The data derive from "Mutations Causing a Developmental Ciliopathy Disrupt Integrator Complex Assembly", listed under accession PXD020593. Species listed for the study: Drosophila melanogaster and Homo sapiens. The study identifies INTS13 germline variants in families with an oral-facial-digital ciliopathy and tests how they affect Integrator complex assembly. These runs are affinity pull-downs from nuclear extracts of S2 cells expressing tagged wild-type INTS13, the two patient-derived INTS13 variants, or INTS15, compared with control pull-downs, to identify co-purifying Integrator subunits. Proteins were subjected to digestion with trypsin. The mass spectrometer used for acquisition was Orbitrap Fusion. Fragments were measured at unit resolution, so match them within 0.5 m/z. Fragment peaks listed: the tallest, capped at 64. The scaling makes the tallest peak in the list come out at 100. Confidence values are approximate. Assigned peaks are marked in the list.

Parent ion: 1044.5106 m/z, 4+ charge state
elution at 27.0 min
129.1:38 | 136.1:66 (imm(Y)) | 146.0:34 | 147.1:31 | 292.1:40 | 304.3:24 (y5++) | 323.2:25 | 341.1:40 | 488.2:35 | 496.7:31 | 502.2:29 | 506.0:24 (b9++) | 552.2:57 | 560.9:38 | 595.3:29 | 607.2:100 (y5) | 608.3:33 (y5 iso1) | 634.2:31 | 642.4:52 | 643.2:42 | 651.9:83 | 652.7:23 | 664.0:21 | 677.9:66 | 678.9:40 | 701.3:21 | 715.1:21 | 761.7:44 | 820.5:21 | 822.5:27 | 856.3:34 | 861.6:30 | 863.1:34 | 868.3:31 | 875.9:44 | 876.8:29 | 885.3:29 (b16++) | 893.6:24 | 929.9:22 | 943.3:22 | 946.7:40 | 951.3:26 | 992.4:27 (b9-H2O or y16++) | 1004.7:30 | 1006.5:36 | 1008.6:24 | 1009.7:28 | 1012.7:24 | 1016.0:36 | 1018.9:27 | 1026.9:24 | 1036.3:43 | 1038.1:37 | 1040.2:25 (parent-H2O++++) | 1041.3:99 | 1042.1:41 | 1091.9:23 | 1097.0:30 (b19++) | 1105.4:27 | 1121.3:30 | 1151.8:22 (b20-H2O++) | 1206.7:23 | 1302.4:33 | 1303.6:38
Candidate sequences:
* QQTFPASHLQYAPAPMPYYQYQYVPTLQQQPPHTR, 0.90
Mass error: -0.6 ppm | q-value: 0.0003 | Precursor neutral mass: 4174.013 Da